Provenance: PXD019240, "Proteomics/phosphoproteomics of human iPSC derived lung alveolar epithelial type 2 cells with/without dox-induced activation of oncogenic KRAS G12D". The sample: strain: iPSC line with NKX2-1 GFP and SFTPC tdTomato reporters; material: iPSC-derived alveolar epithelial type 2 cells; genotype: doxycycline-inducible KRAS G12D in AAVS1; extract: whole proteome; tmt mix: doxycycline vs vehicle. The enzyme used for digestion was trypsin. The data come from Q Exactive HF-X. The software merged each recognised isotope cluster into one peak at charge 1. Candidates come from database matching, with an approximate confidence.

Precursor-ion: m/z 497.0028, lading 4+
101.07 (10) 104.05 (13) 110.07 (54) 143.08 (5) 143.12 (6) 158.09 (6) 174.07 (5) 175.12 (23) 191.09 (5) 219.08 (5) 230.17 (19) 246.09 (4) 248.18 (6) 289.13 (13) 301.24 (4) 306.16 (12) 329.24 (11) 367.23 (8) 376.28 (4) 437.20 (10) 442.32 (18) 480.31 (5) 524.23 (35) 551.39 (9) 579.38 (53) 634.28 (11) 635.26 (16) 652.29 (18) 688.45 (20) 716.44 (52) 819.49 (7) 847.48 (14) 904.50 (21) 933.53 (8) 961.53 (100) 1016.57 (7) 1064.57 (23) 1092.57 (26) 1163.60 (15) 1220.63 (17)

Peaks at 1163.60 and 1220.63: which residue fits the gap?
Delta = 57.03; match: glycine (G) (residue mass 57.02).

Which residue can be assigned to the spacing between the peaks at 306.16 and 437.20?
Difference 131.04, in line with methionine (M) (residue mass 131.04).

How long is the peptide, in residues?
16 residues long.

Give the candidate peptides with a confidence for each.
[TMT6plex]-VLHHMGGMAGLQSMMR - 99%

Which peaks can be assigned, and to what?
immonium Q 101.07
immonium M 104.05
immonium H 110.07
y1-NH3 158.09
y1 175.12
int. SM-CO 191.09
int. SM 219.08
tag ion 230.17
int. MGG 246.09
y2-NH3 289.13
a1 301.24
y2 306.16
b1 329.24
y3 437.20
b2 442.32
y4 524.23
a3 551.39
b3 579.38
y5-H2O 634.28
y5-NH3 635.26
y5 652.29
a4 688.45
b4 716.44
a5 819.49
b5 847.48
b6 904.50
a7 933.53
b7 961.53
a8 1064.57
b8 1092.57
b9 1163.60
b10 1220.63